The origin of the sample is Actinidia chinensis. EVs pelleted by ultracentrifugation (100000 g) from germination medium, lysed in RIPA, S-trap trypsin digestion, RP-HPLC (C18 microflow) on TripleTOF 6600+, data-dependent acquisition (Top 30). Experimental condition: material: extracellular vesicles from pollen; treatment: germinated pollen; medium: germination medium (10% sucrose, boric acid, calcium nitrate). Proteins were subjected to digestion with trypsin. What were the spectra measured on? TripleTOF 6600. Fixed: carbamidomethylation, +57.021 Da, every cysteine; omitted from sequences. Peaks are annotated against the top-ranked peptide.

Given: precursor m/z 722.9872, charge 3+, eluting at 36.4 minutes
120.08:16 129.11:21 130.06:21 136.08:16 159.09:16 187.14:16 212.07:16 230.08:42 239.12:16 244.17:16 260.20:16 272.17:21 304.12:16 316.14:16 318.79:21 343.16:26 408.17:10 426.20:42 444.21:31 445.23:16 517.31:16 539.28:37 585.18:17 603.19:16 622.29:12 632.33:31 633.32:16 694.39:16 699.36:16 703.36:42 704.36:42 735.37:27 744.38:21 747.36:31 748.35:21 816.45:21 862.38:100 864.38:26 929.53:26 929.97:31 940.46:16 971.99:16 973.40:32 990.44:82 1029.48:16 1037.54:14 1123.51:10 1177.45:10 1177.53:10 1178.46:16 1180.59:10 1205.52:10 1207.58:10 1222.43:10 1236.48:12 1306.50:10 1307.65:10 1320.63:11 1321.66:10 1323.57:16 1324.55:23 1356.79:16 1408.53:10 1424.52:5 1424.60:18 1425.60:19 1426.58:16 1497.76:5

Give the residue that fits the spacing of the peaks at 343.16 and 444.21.
The residue matching the gap of 101.05 is threonine (T), residue mass 101.05.

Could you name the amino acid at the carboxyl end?
K (lysine).

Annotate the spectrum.
ion	m/z
W immonium	159.09
b2	230.08
y2	260.20
internal TSD	304.12
b3	343.16
b4-H2O	426.20
b4	444.21
b5-H2O	539.28
y6	632.33
y7	747.36
y8	862.38
y9-NH3	973.40
y9	990.44
b10	1177.53
y11	1236.48
y12-NH3	1306.50
y13	1424.60
y13 isotope	1425.60

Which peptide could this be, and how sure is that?
DNLTLWTSDMQDDGADEIK [99%]

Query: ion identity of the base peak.
That's y8 at m/z 862.38, in other words the last 8 residues (DDGADEIK), charge 1+.